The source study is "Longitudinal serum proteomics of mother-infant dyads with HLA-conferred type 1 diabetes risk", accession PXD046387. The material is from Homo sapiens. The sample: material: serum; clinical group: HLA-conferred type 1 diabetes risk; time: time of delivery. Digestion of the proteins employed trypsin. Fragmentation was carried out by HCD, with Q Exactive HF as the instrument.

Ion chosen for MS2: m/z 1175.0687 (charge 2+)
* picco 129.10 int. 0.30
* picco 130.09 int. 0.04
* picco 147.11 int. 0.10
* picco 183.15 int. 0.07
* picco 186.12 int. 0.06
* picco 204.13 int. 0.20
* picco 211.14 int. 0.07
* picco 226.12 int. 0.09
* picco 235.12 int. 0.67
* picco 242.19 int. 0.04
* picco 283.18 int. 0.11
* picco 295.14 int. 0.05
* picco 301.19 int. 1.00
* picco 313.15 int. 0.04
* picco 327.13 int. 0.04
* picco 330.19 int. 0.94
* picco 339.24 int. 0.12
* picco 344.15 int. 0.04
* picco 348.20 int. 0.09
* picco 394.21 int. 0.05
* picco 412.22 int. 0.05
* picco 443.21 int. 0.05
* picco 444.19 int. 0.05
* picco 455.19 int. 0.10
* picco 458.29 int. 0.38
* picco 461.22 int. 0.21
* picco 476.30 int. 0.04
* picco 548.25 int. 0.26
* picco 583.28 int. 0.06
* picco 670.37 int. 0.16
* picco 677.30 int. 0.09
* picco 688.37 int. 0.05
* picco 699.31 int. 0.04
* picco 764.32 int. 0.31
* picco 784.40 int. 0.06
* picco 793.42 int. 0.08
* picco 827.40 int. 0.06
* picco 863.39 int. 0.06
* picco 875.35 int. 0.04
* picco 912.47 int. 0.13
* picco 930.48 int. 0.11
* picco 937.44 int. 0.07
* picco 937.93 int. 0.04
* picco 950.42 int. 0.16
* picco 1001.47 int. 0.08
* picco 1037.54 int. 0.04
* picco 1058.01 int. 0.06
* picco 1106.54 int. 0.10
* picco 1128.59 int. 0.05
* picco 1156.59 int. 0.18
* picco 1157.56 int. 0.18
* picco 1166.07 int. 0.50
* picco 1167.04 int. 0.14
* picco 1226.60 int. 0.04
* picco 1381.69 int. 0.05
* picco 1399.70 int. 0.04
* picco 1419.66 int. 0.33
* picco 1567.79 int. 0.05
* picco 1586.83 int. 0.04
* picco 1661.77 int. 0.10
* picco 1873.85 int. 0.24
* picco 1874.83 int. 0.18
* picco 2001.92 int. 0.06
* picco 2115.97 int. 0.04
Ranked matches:
1. HPLKPDNQPFPQSVSESC(cam)PGK (very strong)
Mods: carbamidomethylation on C18
Theoretical neutral mass: 2348.1219 Da
Mass error: +0.4 ppm
Bond coverage: 15 of 20
Species: Homo sapiens
Measured neutral mass: 2348.123 Da
Fragment assignments:
- 147.11: y1
- 204.13: y2
- 301.19: y3
- 461.22: y4
- 548.25: y5
- 677.30: y6
- 764.32: y7
- 863.39: y8
- 950.42: y9
- 1419.66: y13
- 1661.77: y15
- 1873.85: y17
- 937.44: y17^2
- 2001.92: y18
- 1001.47: y18^2
- 1058.01: y19^2
- 1106.54: y20^2
- 235.12: b2
- 348.20: b3
- 476.30: b4
- 688.37: b6
- 930.48: b8
- 1399.70: b12
- 793.42: b14^2
- 129.10: y1-18
- 130.09: y1-17
- 186.12: y2-18
- 283.18: y3-18
- 443.21: y4-18
- 444.19: y4-17
- 330.19: b3-18
- 458.29: b4-18
- 670.37: b6-18
- 784.40: b7-18
- 912.47: b8-18
- 1156.59: b10-18
- 1157.56: b10-17
- 1381.69: b12-18
- 1567.79: b14-18
- 1166.07: p-18^2
- 183.15: internal-PL-28
- 211.14: internal-PL
- 226.12: internal-QP
- 242.19: internal-LK
- 295.14: internal-PQS-18
- 313.15: internal-PQS
- 327.13: internal-PDN
- 339.24: internal-PLK
- 412.22: internal-PQSV
- 455.19: internal-PDNQ
- 699.31: internal-PDNQPF